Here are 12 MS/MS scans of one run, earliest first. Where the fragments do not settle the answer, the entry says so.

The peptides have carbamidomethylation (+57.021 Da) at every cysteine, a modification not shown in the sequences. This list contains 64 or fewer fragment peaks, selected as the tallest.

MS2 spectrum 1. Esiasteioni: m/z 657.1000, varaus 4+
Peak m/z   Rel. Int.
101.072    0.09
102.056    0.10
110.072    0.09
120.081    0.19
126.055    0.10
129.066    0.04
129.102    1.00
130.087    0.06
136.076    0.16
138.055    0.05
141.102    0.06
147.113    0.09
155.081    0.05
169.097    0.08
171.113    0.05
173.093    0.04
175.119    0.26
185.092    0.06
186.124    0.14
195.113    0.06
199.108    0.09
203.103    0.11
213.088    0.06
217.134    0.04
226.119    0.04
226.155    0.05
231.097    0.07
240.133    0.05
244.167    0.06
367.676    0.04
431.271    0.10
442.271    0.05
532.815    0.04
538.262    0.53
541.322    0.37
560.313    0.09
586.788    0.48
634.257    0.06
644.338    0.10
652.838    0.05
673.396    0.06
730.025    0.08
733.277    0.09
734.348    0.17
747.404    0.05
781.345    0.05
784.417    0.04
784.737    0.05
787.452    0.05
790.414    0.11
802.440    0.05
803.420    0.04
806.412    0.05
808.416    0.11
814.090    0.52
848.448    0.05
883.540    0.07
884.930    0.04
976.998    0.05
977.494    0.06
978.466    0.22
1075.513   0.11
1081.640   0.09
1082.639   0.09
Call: GKAEEQAVRQRELAEQELEKQR - 90%
Modifications: none; Monoisotopic mass: 2624.3630 Da; Matched intensity: 29%; Source protein: Plectin (PLEC, Q15149); Precursor neutral mass: 2624.371 Da
Fragment matches: y1 = 175.119, y3 = 431.271, y4 = 560.313, y5 = 673.396, y6 = 802.440, y18 3+ = 747.404, y19 3+ = 790.414, y20 3+ = 814.090, b2 = 186.124, b15 2+ = 848.448, b17 2+ = 976.998, y6-H2O = 784.417, b2-NH3 = 169.097, b3-NH3 = 240.133, b3-H2O 2+ = 120.081, b4-NH3 2+ = 185.092, precursor-NH3 4+ = 652.838, imm Q = 101.072, imm E = 102.056, b17 2+ 13C = 977.494

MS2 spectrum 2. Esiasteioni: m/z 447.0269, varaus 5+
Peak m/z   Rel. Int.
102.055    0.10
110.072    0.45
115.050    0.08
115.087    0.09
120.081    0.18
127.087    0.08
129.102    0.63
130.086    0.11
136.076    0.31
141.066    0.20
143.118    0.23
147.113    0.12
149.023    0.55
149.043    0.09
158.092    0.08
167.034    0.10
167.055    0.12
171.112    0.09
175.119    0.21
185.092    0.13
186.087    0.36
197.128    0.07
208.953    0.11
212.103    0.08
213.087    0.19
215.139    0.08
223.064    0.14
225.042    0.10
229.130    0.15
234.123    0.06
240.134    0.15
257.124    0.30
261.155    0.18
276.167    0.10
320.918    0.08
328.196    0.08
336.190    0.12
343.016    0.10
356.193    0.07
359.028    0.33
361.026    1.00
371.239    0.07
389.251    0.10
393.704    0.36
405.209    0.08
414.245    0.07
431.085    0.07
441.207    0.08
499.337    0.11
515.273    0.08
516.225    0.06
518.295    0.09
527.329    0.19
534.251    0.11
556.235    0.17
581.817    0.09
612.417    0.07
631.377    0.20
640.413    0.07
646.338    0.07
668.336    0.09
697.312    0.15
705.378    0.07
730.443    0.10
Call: GGAAVDPDSGLEHSAHVLEKGGK - 99%
Modifications: none; Monoisotopic mass: 2230.0978 Da; Matched intensity: 34%; Source protein: Poly [ADP-ribose] polymerase 1 (PARP1, P09874); Precursor neutral mass: 2230.098 Da
Fragment matches: y1 = 147.113, y3 = 261.155, y4 = 389.251, y5 = 518.295, y6 = 631.377, y7 = 730.443, y11 2+ = 581.817, y12 2+ = 646.338, b2 = 115.050, b3 = 186.087, b4 = 257.124, b5 = 356.193, b17 3+ = 534.251, y1-H2O = 129.102, y1-NH3 = 130.086, y4-H2O = 371.239, a3 = 158.092, a4 = 229.130, a5 = 328.196, imm E = 102.055, imm H = 110.072

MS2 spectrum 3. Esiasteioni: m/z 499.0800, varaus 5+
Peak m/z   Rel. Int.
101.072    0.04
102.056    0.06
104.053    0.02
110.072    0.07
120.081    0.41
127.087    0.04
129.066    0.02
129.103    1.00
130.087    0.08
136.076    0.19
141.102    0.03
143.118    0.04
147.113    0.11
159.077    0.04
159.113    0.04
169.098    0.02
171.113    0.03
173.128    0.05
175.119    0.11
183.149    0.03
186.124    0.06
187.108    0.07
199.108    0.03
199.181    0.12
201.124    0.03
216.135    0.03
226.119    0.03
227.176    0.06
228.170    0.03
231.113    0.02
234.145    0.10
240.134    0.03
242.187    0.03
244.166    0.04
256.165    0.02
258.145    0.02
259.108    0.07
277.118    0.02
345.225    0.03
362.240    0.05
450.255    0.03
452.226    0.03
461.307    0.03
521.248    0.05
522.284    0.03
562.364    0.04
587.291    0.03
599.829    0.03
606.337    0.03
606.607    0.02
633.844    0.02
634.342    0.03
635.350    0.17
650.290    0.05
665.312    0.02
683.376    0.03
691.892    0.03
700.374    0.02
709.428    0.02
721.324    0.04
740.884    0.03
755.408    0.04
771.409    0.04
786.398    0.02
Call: IKVSGLGEKVDVGKDQEFTVKSK - 90%
Modifications: none; Monoisotopic mass: 2490.3694 Da; Matched intensity: 52%; Source protein: Filamin-A (FLNA, P21333); Precursor neutral mass: 2490.364 Da
Fragment matches: y1 = 147.113, y2 = 234.145, y3 = 362.240, y4 = 461.307, y5 = 562.364, y6 = 709.428, y11 2+ = 633.844, y12 2+ = 683.376, y13 2+ = 740.884, b2 = 242.187, y1-H2O = 129.103, y1-NH3 = 130.087, y2-H2O = 216.135, int. SGL-H2O = 240.134, int. SGL = 258.145, imm Q = 101.072, imm E = 102.056, imm F = 120.081, y11 2+ 13C = 634.342

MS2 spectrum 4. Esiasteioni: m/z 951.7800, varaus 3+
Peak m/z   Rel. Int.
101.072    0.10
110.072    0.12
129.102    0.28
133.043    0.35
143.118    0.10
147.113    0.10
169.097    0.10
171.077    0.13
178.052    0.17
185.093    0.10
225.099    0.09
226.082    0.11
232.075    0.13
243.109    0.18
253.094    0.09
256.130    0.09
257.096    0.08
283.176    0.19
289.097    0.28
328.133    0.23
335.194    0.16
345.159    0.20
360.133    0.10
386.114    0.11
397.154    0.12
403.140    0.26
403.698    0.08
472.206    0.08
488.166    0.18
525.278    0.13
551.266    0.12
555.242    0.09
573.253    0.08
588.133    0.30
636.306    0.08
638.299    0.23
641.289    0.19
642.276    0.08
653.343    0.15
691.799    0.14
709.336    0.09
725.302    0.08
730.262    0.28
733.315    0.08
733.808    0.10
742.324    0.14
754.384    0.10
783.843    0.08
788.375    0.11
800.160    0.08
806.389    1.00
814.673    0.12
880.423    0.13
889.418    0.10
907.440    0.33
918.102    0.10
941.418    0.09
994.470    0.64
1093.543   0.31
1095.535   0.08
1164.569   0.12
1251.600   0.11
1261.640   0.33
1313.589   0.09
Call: CIACQNPGKQNQTTSAVSTPASSETSK as its M+1 isotope - 90%
Modifications: only the fixed ones; Monoisotopic mass: 2851.3076 Da; Matched intensity: 63%; Source protein: E3 SUMO-protein ligase RanBP2 (RANBP2, P49792); Precursor neutral mass: 2852.318 Da (M+1 peak)
Fragment matches: y1 = 147.113, y3 = 335.194, y5 = 551.266, y6 = 638.299, y7 = 709.336, y8 = 806.389, y8 2+ = 403.698, y9 = 907.440, y10 = 994.470, y11 = 1093.543, y12 = 1164.569, y13 = 1251.600, b3 = 345.159, y1-H2O = 129.102, y8-H2O = 788.375, y9-H2O = 889.418, b6-NH3 = 730.262, b12-NH3 2+ = 691.799, b13-NH3 2+ = 742.324, a1 = 133.043, int. PA = 169.097, int. AC = 232.075, int. QN = 243.109, int. PAS = 256.130, int. PGK = 283.176, int. CQ = 289.097, int. ACQ = 360.133, int. CQN = 403.140, int. PASSE = 472.206, int. PGKQN = 525.278, int. PASSET = 573.253, imm Q = 101.072

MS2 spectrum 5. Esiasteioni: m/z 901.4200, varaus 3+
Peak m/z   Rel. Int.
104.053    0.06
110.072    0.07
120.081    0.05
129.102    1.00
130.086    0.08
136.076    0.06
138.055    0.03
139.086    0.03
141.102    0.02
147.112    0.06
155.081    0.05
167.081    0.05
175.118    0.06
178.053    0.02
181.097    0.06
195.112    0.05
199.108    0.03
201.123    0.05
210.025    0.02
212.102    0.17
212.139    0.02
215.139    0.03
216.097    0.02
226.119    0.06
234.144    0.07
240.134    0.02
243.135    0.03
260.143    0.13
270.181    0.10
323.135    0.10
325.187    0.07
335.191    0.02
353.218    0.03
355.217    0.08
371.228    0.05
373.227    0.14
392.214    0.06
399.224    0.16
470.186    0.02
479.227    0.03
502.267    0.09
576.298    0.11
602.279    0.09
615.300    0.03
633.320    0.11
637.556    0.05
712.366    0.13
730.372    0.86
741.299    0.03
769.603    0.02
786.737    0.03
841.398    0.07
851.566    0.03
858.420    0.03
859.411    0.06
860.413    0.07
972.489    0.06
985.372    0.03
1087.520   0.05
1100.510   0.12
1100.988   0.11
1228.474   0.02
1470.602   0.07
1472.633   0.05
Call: MKLEPNLGEDDEDKDLEPGPSGTSK as its M+1 isotope - 60%; or MKLEPN[Deamidated]LGEDDEDKDLEPGPSGTSK - 30%
The extra dalton could be deamidation or an isotope peak.
Source protein: Symplekin (SYMPK, Q92797); Precursor neutral mass: 2701.238 Da (M+1 peak)
Fragment matches, taking the likeliest candidate: y1 = 147.112, y2 = 234.144, y3 = 335.191, y4 = 392.214, y6 = 576.298, y7 = 633.320, y8 = 730.372, y9 = 859.411, y10 = 972.489, y11 = 1087.520, y21 2+ = 1100.510, b2 = 260.143, b3 = 373.227, b4 = 502.267, y1-H2O = 129.102, y1-NH3 = 130.086, y7-H2O = 615.300, y8-H2O = 712.366, y9-H2O = 841.398, b3-H2O = 355.217, int. PG = 155.081, int. PN = 212.102, int. LE-CO = 215.139, int. LE = 243.135, int. PNL = 325.187, int. KLE-H2O = 353.218, int. KLE = 371.228, imm M = 104.053, y9 13C = 860.413

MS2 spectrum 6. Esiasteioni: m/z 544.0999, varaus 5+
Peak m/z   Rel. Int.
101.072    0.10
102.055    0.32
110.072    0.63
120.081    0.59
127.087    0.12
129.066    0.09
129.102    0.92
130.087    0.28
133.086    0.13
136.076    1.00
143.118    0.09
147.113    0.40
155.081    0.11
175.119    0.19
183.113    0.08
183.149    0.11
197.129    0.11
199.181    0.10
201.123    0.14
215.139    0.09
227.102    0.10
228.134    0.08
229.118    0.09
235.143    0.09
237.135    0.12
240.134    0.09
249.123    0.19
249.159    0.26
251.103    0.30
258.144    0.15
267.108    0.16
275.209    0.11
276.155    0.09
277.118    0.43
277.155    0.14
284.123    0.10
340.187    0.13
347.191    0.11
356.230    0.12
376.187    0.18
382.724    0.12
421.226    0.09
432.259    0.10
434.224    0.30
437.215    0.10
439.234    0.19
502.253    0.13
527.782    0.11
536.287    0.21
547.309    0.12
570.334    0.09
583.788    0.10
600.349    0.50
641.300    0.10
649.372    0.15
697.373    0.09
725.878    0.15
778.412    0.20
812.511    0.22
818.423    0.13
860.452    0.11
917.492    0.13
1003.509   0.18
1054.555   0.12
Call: LYVHEAVKAGVVGPELHEQLLSAEK - 90%
Modifications: none; Monoisotopic mass: 2715.4596 Da; Matched intensity: 48%; Source protein: Plectin (PLEC, Q15149); Precursor neutral mass: 2715.463 Da
Fragment matches: y1 = 147.113, y2 = 276.155, y3 = 347.191, y4 = 434.224, y5 = 547.309, y8 = 917.492, y9 = 1054.555, y9 2+ = 527.782, y12 2+ = 697.373, y13 2+ = 725.878, b2 = 277.155, y1-H2O = 129.102, y1-NH3 = 130.087, y2-H2O = 258.144, a2 = 249.159, int. AGV = 228.134, int. GPE = 284.123, int. PEL = 340.187, int. VKAG = 356.230, int. VHEA = 437.215, imm Q = 101.072, imm E = 102.055, imm H = 110.072, imm Y = 136.076

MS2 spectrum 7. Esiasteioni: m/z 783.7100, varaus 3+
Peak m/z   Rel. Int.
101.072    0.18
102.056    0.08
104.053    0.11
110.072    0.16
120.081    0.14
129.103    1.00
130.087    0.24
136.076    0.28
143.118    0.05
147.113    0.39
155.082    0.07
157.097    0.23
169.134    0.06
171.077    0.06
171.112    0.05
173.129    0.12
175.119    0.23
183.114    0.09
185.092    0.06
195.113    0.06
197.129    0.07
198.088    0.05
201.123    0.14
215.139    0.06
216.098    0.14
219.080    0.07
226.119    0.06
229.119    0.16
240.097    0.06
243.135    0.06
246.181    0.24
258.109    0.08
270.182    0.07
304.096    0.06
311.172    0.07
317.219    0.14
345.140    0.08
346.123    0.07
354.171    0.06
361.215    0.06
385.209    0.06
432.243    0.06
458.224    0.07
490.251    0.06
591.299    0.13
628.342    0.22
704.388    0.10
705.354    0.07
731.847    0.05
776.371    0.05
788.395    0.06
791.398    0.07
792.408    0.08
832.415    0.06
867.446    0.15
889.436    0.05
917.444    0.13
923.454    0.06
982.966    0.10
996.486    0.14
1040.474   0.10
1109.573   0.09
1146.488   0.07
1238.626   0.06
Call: GVIDMGNSLIERGACAGSEDAVK - 99%
Modifications: only the fixed ones; Monoisotopic mass: 2348.1100 Da; Matched intensity: 55%; Source protein: Spectrin alpha chain, non-erythrocytic 1 (SPTAN1, Q13813); Precursor neutral mass: 2348.108 Da
Fragment matches: y1 = 147.113, y2 = 246.181, y3 = 317.219, y4 = 432.243, y14 2+ = 731.847, y15 2+ = 788.395, y18 2+ = 917.444, y19 2+ = 982.966, y20 2+ = 1040.474, b2 = 157.097, b3 = 270.182, b4 = 385.209, y1-NH3 = 130.087, a2 = 129.103, int. AV-CO = 143.118, int. AV = 171.112, int. SL-CO = 173.129, int. SL-H2O = 183.114, int. AGS-H2O = 198.088, int. SL = 201.123, int. IE-CO = 215.139, int. AGS = 216.098, int. ID = 229.119, int. IE = 243.135, int. DMG = 304.096, int. AGSE = 345.140, imm E = 102.056, imm M = 104.053

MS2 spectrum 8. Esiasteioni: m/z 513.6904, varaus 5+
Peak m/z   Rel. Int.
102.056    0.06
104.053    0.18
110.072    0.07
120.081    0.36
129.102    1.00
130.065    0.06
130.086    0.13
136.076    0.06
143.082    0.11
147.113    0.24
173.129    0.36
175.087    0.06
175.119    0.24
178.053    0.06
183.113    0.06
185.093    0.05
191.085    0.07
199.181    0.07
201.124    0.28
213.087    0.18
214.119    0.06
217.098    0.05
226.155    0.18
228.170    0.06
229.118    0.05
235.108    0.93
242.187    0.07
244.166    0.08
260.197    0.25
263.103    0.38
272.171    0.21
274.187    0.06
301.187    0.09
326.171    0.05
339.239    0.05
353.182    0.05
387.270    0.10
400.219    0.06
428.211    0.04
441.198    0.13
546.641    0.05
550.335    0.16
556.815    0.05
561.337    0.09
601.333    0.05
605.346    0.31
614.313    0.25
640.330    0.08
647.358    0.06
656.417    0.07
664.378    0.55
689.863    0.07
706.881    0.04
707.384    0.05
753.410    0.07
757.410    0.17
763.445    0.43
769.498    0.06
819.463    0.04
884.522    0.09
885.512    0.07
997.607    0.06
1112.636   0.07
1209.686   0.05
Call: VKGDVDISLPKLEGDLKGPEVDIK - 90%
Modifications: none; Monoisotopic mass: 2563.4109 Da; Matched intensity: 27%; Source protein: Neuroblast differentiation-associated protein AHNAK (AHNAK, Q09666); Precursor neutral mass: 2563.416 Da
Fragment matches: y1 = 147.113, y2 = 260.197, y7 = 757.410, y8 = 885.512, y13 2+ = 706.881, y15 2+ = 819.463, y15 3+ = 546.641, b2 = 228.170, b4 = 400.219, b6 = 614.313, y1-H2O = 129.102, y1-NH3 = 130.086, y2-H2O = 242.187, imm E = 102.056, y13 2+ 13C = 707.384

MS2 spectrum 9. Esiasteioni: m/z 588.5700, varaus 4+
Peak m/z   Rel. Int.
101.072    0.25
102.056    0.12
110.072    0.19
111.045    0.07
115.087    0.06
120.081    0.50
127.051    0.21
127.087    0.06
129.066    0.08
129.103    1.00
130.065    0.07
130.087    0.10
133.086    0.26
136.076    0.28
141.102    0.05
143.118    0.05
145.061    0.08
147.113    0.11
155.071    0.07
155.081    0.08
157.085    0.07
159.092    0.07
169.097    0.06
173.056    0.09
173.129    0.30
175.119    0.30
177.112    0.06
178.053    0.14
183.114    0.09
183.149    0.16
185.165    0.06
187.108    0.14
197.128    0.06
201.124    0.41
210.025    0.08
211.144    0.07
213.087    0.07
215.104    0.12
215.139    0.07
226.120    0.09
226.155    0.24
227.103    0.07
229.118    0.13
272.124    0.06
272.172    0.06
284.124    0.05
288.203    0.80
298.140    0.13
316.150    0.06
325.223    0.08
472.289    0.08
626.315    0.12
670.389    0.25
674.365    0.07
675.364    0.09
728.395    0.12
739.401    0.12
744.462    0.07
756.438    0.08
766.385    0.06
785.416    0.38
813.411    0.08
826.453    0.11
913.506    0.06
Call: GDVDISLPKVEGDLKGPEVDIR - 90%
Modifications: none; Monoisotopic mass: 2350.2380 Da; Matched intensity: 27%; Source protein: Neuroblast differentiation-associated protein AHNAK (AHNAK, Q09666); Precursor neutral mass: 2350.251 Da
Fragment matches: y1 = 175.119, y2 = 288.203, y6 = 728.395, y7 = 785.416, y8 = 913.506, y15 2+ = 826.453, b2 = 173.056, b3 = 272.124, a2 = 145.061, int. GPE = 284.124, int. DIS-H2O = 298.140, int. DIS = 316.150, int. PKV = 325.223, int. PKVEGD = 626.315, imm E = 102.056

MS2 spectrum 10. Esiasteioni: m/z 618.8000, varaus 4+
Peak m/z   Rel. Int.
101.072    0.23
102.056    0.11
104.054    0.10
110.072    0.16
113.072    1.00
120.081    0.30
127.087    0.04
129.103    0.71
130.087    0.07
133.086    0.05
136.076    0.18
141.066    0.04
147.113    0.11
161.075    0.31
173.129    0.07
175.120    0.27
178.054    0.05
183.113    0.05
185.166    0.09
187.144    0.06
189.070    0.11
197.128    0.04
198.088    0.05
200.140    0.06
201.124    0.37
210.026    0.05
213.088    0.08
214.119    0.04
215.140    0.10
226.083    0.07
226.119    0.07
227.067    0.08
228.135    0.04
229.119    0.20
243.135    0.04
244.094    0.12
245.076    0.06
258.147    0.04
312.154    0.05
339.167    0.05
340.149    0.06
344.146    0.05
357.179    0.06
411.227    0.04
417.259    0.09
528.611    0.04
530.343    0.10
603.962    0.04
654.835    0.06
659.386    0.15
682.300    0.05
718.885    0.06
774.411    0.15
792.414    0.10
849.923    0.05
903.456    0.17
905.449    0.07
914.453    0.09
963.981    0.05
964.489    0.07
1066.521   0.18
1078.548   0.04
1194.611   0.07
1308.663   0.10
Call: GMQDLVEDFKNKYEDEINKR as its M+1 isotope - 50%; or GMQ[Deamidated]DLVEDFKNKYEDEINKR - 40%
The extra dalton could be deamidation or an isotope peak.
Source protein: Keratin, type II cytoskeletal 6A (KRT6A, P02538); Precursor neutral mass: 2471.171 Da (M+1 peak)
Fragment matches, taking the likeliest candidate: y1 = 175.120, y3 = 417.259, y4 = 530.343, y5 = 659.386, y6 = 774.411, y7 = 903.456, y8 = 1066.521, y9 = 1194.611, y10 = 1308.663, y10 2+ = 654.835, y11 2+ = 718.885, y12 2+ = 792.414, y12 3+ = 528.611, y13 2+ = 849.923, y14 2+ = 914.453, y15 2+ = 963.981, b2 = 189.070, y14-H2O 2+ = 905.449, a2 = 161.075, int. VED = 344.146, int. QDL = 357.179, imm Q = 101.072, imm E = 102.056, imm M = 104.054, imm F = 120.081, imm Y = 136.076, y15 2+ 13C = 964.489

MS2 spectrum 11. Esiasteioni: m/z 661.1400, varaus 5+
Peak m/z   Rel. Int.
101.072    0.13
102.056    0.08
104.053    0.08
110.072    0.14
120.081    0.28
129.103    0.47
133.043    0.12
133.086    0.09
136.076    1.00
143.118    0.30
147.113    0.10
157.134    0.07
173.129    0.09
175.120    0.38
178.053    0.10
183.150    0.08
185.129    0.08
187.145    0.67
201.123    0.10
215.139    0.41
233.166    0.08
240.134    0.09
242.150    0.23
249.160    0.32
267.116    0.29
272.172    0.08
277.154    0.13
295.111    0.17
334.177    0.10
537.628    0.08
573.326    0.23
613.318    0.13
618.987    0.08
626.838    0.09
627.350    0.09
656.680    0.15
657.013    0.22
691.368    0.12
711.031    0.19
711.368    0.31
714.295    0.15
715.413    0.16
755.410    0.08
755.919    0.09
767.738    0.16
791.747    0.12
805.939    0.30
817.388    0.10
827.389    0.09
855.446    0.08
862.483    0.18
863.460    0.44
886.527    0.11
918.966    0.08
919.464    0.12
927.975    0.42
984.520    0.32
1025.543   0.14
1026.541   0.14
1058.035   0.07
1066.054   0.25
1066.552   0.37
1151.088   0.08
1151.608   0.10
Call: TLLQGSGCLAGIYLEDTKEKVSIYEAMRR - 90%
Modifications: only the fixed ones; Monoisotopic mass: 3300.6846 Da; Matched intensity: 66%; Source protein: Plectin (PLEC, Q15149); Precursor neutral mass: 3300.664 Da
Fragment matches: y1 = 175.120, y10 2+ = 626.838, y11 2+ = 691.368, y12 2+ = 755.410, y13 2+ = 805.939, y13 3+ = 537.628, y14 2+ = 863.460, y15 2+ = 927.975, y15 3+ = 618.987, y16 2+ = 984.520, y16 3+ = 656.680, y17 2+ = 1066.054, y17 3+ = 711.031, y19 2+ = 1151.088, y19 3+ = 767.738, b2 = 215.139, b8 = 817.388, y15-H2O 2+ = 918.966, y15-NH3 2+ = 919.464, a2 = 187.145, int. LA-CO = 157.134, int. SI-CO = 173.129, int. LA = 185.129, int. SI = 201.123, int. LQ = 242.150, int. IY-CO = 249.160, int. IY = 277.154, int. GIY = 334.177, imm Q = 101.072, imm E = 102.056, imm M = 104.053, imm C(cam) = 133.043, imm Y = 136.076, y16 3+ 13C = 657.013, y17 3+ 13C = 711.368, y17 2+ 13C = 1066.552

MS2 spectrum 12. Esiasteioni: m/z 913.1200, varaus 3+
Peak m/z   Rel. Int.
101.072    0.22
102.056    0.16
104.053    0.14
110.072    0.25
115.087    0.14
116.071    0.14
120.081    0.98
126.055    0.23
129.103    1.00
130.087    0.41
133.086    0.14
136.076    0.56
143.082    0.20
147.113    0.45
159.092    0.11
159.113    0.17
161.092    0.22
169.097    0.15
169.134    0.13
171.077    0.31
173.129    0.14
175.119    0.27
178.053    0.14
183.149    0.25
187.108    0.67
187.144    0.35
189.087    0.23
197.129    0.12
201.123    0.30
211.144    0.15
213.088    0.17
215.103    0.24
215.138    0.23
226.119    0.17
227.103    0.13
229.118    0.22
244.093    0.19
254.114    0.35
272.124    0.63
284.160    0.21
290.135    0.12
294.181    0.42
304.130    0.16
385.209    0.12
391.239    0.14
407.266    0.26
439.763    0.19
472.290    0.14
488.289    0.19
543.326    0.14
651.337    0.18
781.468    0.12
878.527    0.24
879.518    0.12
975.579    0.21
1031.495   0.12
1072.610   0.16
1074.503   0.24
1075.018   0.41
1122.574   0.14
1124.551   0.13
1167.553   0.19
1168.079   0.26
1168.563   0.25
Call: TSTLSVSSFFKQEGDRLSDEDLFK as its M+1 isotope - 60%; or TSTLSVSSFFKQ[Deamidated]EGDRLSDEDLFK - 30%
The extra dalton could be deamidation or an isotope peak.
Source protein: Dedicator of cytokinesis protein 8 (DOCK8, Q8NF50); Precursor neutral mass: 2736.338 Da (M+1 peak)
Fragment matches, taking the likeliest candidate: y1 = 147.113, y2 = 294.181, y3 = 407.266, y5 = 651.337, y9 = 1122.574, b2 = 189.087, b3 = 290.135, y1-H2O = 129.103, y1-NH3 = 130.087, b2-H2O = 171.077, b3-H2O = 272.124, b4-H2O = 385.209, a2 = 161.092, imm Q = 101.072, imm E = 102.056, imm F = 120.081

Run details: The sample derives from Homo sapiens. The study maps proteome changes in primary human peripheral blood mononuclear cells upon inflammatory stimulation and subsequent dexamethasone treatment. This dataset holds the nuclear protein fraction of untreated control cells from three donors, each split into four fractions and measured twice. Sample details: material: peripheral blood mononuclear cells; treatment: untreated control; extract: nuclear proteins; method: Q Exactive LC-MS/MS. The digesting enzyme was trypsin. The method of fragmentation was HCD.